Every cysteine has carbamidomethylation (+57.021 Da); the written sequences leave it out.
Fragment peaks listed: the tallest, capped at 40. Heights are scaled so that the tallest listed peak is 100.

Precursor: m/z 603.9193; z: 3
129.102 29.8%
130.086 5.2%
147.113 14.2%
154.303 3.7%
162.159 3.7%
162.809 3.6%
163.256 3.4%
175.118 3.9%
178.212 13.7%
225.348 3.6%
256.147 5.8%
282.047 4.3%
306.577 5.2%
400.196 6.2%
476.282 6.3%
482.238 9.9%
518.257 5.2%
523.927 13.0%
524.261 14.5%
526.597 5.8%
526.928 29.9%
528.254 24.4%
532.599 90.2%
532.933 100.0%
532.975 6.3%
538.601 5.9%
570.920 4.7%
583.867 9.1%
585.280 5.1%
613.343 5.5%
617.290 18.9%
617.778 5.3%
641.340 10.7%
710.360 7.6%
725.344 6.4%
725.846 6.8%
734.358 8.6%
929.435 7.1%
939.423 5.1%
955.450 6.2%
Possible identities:
1. NREQLS[Phospho]TS[Phospho]EENSKK [about even]
2. NREQLS[Phospho]T[Phospho]SEENSKK [less likely]
3. NREQLST[Phospho]S[Phospho]EENSKK [less likely]
The peaks do not settle the modification site.
Peak identities (best match):
- y1, 147.11
- y4, 476.28
- y6, 734.36
- b3, 400.20
- b4, 528.25
- b5, 641.34
- y1-18, 129.10
- y1-17, 130.09
- b6-98, 710.36
- a5, 613.34

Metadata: The sample was prepared from Borreliella burgdorferi.